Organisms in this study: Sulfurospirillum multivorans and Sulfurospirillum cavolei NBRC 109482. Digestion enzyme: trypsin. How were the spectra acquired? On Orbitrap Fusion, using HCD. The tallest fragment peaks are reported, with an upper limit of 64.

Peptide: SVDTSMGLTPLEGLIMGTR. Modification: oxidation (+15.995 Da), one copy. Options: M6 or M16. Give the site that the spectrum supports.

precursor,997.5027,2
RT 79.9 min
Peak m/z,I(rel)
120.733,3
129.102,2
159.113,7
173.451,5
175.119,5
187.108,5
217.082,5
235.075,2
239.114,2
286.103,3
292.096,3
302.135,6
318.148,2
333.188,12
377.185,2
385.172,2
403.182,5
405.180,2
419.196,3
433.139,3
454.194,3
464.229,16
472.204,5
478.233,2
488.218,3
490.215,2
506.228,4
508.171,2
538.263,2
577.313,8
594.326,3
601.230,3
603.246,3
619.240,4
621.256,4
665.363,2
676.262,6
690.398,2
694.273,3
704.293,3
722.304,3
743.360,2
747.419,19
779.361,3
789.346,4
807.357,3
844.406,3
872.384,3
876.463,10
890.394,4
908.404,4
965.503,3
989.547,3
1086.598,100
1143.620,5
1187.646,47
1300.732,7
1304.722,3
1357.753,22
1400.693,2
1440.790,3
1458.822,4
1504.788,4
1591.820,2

So it is M6: SVDTSM(+15.99)GLTPLEGLIMGTR. y10 at 1086.598, y11 at 1187.646 and y13 at 1357.753 can be matched with the modification on M6, but not with it on M16.

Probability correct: 99%
Fragment annotation: 175.12 y1, 333.19 y3, 464.23 y4, 577.31 y5, 690.40 y6, 747.42 y7, 876.46 y8, 989.55 y9, 1086.60 y10, 1187.65 y11, 594.33 y11(2+), 1300.73 y12, 1357.75 y13, 1504.79 y14, 1591.82 y15, 187.11 b2, 302.14 b3, 403.18 b4, 490.22 b5, 694.27 b7, 807.36 b8, 908.40 b9, 1440.79 y14-CH4SO, 385.17 b4-H2O, 472.20 b5-H2O, 619.24 b6-H2O, 676.26 b7-H2O, 743.36 b8-CH4SO, 789.35 b8-H2O, 844.41 b9-CH4SO, 890.39 b9-H2O, 159.11 a2, 779.36 a8, 965.50 p-CH4SO(2+), 217.08 int DT, 235.08 int SM(+15.99), 292.10 int SM(+15.99)G, 318.15 int M(+15.99)GL, 405.18 int SM(+15.99)GL, 419.20 int M(+15.99)GLT